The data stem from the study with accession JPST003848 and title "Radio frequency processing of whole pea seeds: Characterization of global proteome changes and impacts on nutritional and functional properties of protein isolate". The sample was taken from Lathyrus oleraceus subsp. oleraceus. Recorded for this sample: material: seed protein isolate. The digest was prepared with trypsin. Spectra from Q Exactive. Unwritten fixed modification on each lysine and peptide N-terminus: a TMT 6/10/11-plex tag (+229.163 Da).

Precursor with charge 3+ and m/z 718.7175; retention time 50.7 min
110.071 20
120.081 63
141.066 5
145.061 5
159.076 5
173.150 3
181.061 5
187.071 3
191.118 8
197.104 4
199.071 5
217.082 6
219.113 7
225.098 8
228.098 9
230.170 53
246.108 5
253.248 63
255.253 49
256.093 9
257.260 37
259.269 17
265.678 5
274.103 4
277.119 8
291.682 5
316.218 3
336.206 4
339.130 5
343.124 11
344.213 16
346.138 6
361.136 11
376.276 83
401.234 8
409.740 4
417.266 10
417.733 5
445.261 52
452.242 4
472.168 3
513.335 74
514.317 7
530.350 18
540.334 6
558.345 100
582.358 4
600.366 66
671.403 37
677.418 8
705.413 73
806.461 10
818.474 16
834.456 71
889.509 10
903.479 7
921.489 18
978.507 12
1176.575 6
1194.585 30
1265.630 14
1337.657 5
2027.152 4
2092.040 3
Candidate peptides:
#1 NTIFESGTDAAFASHK, good
Molecular formula: C90[13C]8H150N22[15N]2O30; Precursor error: +6.9 ppm; Backbone bonds with an ion: 14 of 15; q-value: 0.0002; Measured neutral mass: 2153.131 Da; Residues the ladder does not order: T8-D9
Fragment ions: 558.345 (b_3), 376.276 (y_1), 513.335 (y_2), 705.413 (b_4), 834.456 (b_5), 600.366 (y_3), 120.081 (imm. F), 230.170 (cleaved tag), 445.261 (b_2), 671.403 (y_4), 1194.585 (b_9), 110.071 (imm. H), 921.489 (b_6), 530.350 (a_3), 344.213 (b_1), 818.474 (y_5), 1265.630 (b_10), 978.507 (b_7), 361.136 (SGTD internal), 806.461 (a_5), 417.266 (a_2), 889.509 (y_6), 228.098 (SGT-H2O internal), 256.093 (ESG-H2O internal), 677.418 (a_4), 191.118 (AF-CO internal), 225.098 (SH internal), 277.119 (FE internal), 219.113 (AF internal), 903.479 (b_6-H2O), 1176.575 (b_9-H2O), 540.334 (b_3-H2O), 217.082 (ES internal), 199.071 (ES-H2O internal), 145.061 (SG internal), 141.066 (GT-H2O internal), 159.076 (GT internal), 291.682 (y_3-H2O 2+), 246.108 (SGT internal), 274.103 (ESG internal), 336.206 (y_4 2+), 197.104 (SH-CO internal), 582.358 (y_3-H2O), 409.740 (y_5 2+), 316.218 (a_1), 187.071 (DA internal)